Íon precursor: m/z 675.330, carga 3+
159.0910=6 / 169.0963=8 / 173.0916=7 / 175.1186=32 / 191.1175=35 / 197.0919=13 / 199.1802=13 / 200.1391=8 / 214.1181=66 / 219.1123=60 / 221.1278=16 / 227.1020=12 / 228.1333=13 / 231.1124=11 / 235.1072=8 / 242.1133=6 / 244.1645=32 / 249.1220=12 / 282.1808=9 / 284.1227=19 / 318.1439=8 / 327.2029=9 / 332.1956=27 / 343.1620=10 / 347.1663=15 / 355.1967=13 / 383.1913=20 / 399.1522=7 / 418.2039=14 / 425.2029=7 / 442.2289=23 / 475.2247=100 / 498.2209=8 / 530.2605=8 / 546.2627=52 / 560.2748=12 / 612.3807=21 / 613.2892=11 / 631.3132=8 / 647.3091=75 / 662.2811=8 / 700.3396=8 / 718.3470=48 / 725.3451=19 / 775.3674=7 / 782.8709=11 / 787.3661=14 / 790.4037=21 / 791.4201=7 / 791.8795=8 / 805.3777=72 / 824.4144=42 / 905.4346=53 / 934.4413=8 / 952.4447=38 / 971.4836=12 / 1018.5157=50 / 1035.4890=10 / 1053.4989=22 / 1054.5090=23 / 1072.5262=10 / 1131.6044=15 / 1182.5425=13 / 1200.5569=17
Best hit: VNLDPEGVFTFSATAGAGDR
Confidence: secure
Modified residues: none | Elemental formula: C88H134N24O31 | Calculated mass: 2022.9647 Da | Intensity explained: 68% | Bonds covered: 15 of 19
Marked peaks: 175.1186 -> y1, 347.1663 -> y3, 418.2039 -> y4, 475.2247 -> y5, 546.2627 -> y6, 647.3091 -> y7, 718.3470 -> y8, 805.3777 -> y9, 952.4447 -> y10, 1053.4989 -> y11, 1200.5569 -> y12, 791.8795 -> y16++, 214.1181 -> b2, 327.2029 -> b3, 442.2289 -> b4, 725.3451 -> b7, 824.4144 -> b8, 971.4836 -> b9, 1072.5262 -> b10, 700.3396 -> y8-H2O, 787.3661 -> y9-H2O, 934.4413 -> y10-H2O, 1035.4890 -> y11-H2O, 1182.5425 -> y12-H2O, 782.8709 -> y16-H2O++, 197.0919 -> b2-NH3, 425.2029 -> b4-NH3, 1054.5090 -> b10-H2O, 173.0916 -> int AT, 200.1391 -> int NL-CO, 221.1278 -> int FT-CO, 227.1020 -> int PE, 228.1333 -> int NL, 231.1124 -> int FT-H2O, 235.1072 -> int FS, 249.1220 -> int FT, 284.1227 -> int PEG, 343.1620 -> int NLD, 383.1913 -> int PEGV, 399.1522 -> int DPEG, 530.2605 -> int PEGVF

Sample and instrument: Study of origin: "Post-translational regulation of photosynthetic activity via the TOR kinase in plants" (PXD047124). The sample under study is from Nicotiana benthamiana. Protease: trypsin. Instrument: Q Exactive, HCD.